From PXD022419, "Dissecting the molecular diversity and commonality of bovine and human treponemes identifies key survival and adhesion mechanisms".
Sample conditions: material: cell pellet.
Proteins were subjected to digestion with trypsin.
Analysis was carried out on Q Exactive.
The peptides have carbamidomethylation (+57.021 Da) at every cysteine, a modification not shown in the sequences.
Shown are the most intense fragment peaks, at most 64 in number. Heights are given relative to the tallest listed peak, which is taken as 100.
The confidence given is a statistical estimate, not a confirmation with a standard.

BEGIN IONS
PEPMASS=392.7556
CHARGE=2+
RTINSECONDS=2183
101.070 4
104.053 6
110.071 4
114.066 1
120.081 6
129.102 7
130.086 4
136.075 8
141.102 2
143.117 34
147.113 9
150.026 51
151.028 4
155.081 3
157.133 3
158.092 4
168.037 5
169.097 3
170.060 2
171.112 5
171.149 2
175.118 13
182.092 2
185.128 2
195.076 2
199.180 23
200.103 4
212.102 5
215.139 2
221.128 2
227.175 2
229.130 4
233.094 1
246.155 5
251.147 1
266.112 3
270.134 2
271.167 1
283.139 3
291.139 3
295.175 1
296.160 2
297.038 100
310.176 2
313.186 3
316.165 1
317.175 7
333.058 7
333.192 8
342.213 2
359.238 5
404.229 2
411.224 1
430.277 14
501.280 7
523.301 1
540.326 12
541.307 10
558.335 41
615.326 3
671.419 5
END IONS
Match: LIQALAR, confident
Modified residues: none
Molecular formula: C35H65N11O9
Calculated mass: 783.4967 Da
Precursor mass error: -0.0 ppm
Bonds covered: 6 of 6
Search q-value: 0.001
Precursor neutral mass: 783.497 Da
Fragment annotation: 175.118 is y1, 246.155 is y2, 359.238 is y3, 430.277 is y4, 558.335 is y5, 671.419 is y6, 227.175 is b2, 158.092 is y1-NH3, 229.130 is y2-NH3, 342.213 is y3-NH3, 541.307 is y5-NH3, 199.180 is a2, 313.186 is int. IQA, 101.070 is immonium Q